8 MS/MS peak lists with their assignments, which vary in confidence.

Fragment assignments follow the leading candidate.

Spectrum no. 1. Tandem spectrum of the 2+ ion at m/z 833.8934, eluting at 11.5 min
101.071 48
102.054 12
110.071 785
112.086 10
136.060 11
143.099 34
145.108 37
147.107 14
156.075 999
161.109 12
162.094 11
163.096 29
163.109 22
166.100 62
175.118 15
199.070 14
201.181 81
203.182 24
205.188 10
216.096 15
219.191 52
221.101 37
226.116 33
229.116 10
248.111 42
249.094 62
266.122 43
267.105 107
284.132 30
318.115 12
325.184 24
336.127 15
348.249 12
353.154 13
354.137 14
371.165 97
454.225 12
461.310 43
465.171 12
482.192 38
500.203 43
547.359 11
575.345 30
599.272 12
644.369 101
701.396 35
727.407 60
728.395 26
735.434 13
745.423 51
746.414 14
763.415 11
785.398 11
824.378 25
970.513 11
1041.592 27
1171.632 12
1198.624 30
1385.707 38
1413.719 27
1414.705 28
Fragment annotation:
  156.075 y1
  284.132 y2
  371.165 y3
  500.203 y4
  599.272 y5
  824.378 y7
  461.310 b1
  575.345 b2
  266.122 y2-H2O
  267.105 y2-NH3
  353.154 y3-H2O
  354.137 y3-NH3
  482.192 y4-H2O
  644.369 b3-H3PO4
  745.423 b4-H3PO4
  970.513 b6-H3PO4
  1198.624 b8-H3PO4
  1413.719 b10-H3PO4
  547.359 a2
  216.096 int(SQ)
  226.116 int(PQ)
  229.116 int(VE)
  325.184 int(PQV)
  454.225 int(PQVE)
  101.071 Q immonium
  102.054 E immonium
  110.071 H immonium
  112.086 R-NH3 immonium
Rank 1: [+304.2054]-RNS[+79.9663]TPQVESQH
Posterior probability: 65%
Not ruled out: [+304.2054]-RNST[+79.9663]PQVESQH (confidence 35%)
The doubt is over which residue is modified.

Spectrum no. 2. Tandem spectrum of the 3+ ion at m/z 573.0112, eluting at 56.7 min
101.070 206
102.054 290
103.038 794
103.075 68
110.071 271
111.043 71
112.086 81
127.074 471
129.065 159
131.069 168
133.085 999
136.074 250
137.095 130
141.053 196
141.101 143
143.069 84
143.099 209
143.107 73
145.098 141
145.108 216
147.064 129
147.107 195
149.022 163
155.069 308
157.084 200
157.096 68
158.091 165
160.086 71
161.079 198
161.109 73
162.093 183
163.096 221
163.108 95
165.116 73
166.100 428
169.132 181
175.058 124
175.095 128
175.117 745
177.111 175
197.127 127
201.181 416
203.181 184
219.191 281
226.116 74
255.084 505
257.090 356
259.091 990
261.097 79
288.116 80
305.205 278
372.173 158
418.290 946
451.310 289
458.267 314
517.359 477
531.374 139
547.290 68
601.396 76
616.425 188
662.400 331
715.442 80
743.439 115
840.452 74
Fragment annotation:
  175.117 y1
  458.267 y4
  743.439 y7
  418.290 b1
  517.359 b2
  616.425 b3
  158.091 y1-NH3
  840.452 y8-H2O
  112.086 R-NH3 immonium
Rank 1: [+304.2054]-LVVATADATLPVSR
Posterior probability: 90%
Not ruled out: nothing close
Precursor mass error: +1.7 ppm
Bond coverage: 6 of 13

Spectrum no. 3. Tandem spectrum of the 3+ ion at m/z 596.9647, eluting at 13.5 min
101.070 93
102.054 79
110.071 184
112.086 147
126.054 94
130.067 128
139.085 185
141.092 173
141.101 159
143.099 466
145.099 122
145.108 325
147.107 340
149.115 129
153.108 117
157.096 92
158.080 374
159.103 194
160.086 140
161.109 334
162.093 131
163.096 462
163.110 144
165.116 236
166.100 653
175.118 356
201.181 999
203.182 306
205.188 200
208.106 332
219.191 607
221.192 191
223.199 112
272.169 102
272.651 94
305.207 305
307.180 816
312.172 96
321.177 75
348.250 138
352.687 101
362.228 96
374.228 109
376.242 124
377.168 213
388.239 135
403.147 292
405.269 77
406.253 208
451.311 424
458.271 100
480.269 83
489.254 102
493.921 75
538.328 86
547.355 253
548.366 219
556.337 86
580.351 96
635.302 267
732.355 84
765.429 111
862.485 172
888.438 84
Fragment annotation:
  451.311 y1
  580.351 y2
  765.429 y4
  862.485 y5
  480.269 y6 2+
  406.253 b1
  635.302 b3-H3PO4
  732.355 b4-H3PO4
  101.070 Q immonium
  102.054 E immonium
  305.207 intact tag
Rank 1: [+304.2054]-TC[+57.0215]S[+79.9663]PPPGQEK[+304.2054]
Posterior probability: 90%
Not ruled out: nothing close
Precursor mass error: -0.9 ppm
Bond coverage: 6 of 9

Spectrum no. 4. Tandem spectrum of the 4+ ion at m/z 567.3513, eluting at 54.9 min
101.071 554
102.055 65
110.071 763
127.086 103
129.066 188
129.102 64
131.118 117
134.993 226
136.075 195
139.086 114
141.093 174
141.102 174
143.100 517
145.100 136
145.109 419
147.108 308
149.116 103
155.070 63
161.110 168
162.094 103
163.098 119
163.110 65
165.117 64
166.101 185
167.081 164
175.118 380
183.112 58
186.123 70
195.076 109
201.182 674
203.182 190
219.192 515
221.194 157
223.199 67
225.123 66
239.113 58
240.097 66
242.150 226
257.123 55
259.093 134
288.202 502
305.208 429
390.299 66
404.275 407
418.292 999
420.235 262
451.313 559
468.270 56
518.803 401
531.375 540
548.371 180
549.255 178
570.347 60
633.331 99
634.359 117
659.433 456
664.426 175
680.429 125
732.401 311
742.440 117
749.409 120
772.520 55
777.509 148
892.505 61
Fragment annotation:
  451.313 y1
  664.426 y3
  777.509 y4
  570.347 y8 2+
  418.292 b1
  531.375 b2
  659.433 b3
  772.520 b4
  390.299 a1
  101.071 Q immonium
  110.071 H immonium
  305.208 intact tag
Rank 1: [+304.2054]-IIQIQQVGPAHLNVK[+304.2054]
Posterior probability: 99%
Not ruled out: nothing close
Precursor mass error: -0.9 ppm
Bond coverage: 8 of 14

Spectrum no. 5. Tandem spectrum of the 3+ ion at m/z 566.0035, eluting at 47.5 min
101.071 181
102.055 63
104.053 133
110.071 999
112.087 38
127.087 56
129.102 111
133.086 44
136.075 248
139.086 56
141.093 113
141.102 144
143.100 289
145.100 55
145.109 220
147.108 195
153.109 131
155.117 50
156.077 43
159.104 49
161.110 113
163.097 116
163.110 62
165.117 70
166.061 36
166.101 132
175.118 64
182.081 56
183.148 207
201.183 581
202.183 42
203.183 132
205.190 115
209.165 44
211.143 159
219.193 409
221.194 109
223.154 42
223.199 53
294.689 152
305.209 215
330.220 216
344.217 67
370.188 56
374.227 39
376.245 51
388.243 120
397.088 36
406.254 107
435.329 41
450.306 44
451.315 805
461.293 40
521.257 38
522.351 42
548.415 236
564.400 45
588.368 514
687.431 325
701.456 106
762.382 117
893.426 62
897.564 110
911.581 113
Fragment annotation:
  451.315 y1
  588.368 y2
  294.689 y2 2+
  701.456 y3
  911.581 y5
  406.254 b1
  687.431 b4-H3PO4
  897.564 b6-H3PO4
  110.071 H immonium
  305.209 intact tag
Rank 1: [+304.2054]-TVT[+79.9663]VPIIHK[+304.2054]
Posterior probability: 95%
Not ruled out: nothing close
Precursor mass error: -3.5 ppm
Bond coverage: 5 of 8

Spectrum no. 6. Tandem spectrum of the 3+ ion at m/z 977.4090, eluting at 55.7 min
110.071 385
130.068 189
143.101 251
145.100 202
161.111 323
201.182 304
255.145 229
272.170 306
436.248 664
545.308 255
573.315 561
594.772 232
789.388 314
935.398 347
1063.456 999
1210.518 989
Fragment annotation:
  272.170 y2
  935.398 y9
  1063.456 y11
  1210.518 y12
  436.248 b1
  573.315 b2
  789.388 b4
  255.145 y2-NH3
  594.772 b8-H3PO4 2+
  545.308 a2
  110.071 H immonium
Rank 1: [+304.2054]-MHSEIS[+79.9663]GC[+57.0215]ADTFFGAGGSNSC[+57.0215]TPR
Posterior probability: 75%
Not ruled out: [+304.2054]-MHSEISGC[+57.0215]ADT[+79.9663]FFGAGGSNSC[+57.0215]TPR (confidence 10%); something else (confidence 15%)
The doubt is over which residue is modified.

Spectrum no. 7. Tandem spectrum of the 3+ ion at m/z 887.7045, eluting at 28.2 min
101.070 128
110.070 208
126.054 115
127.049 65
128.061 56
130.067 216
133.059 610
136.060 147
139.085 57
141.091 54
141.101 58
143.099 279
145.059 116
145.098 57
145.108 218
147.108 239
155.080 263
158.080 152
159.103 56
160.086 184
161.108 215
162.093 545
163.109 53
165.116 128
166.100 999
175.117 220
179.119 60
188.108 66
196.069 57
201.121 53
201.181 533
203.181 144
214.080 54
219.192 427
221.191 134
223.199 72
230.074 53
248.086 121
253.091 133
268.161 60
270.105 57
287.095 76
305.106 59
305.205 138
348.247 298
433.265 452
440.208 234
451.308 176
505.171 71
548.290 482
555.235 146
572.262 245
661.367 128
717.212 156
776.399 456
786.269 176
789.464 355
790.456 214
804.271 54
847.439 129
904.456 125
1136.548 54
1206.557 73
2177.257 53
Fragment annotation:
  133.059 y1
  248.086 y2
  305.106 y3
  572.262 y6
  433.265 b1
  548.290 b2
  661.367 b3
  776.399 b4
  847.439 b5
  904.456 b6
  230.074 y2-H2O
  287.095 y3-H2O
  555.235 y6-NH3
  268.161 int(PGL)
  270.105 int(DPG)
  440.208 int(PGLGD)
  505.171 int(DHDH)
  101.070 Q immonium
  110.070 H immonium
Rank 1: [+304.2054]-QDLDAGS[+79.9663]SGAPSDHDHDPGLGDN
Posterior probability: 45%
Not ruled out: [+304.2054]-QDLDAGSS[+79.9663]GAPSDHDHDPGLGDN (confidence 25%); [+304.2054]-QDLDAGSSGAPS[+79.9663]DHDHDPGLGDN (confidence 20%)
The doubt is over which residue is modified.

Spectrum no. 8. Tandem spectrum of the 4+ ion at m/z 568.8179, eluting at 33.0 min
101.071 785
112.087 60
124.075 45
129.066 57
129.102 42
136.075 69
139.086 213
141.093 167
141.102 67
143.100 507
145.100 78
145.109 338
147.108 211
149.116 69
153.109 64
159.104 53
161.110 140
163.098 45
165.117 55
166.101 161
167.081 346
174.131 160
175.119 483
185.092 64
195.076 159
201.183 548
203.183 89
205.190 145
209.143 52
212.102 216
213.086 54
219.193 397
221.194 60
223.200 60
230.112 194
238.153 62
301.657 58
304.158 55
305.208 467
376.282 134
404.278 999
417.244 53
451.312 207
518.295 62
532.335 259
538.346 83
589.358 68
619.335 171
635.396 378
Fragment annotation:
  175.119 y1
  304.158 y2
  417.244 y3
  518.295 y4
  619.335 y5
  404.278 b1
  532.335 b2
  301.657 y5-NH3 2+
  376.282 a1
  635.396 int(K[+304.2054]TT)
  101.071 Q immonium
  112.087 R-NH3 immonium
  305.208 intact tag
Rank 1: [+304.2054]-VQTQVS[+79.9663]PPK[+304.2054]TTIER
Posterior probability: 85%
Not ruled out: [+304.2054]-VQT[+79.9663]QVSPPK[+304.2054]TTIER (confidence 10%)
The doubt is over which residue is modified.
Precursor mass error: -1.1 ppm
Bond coverage: 7 of 13

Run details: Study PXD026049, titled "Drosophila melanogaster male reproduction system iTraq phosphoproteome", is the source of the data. Sample organism: Drosophila melanogaster. Experimental condition: material: male reproductive system (testis, accessory gland, ejaculatory duct, ejaculatory bulb); extract: TiO2 phosphopeptide enrichment; mixed conditions: Wolbachia wMel-infected and uninfected males, 3 replicates each. For digestion, trypsin was used. MS instrument: Q Exactive HF | fragmentation: HCD.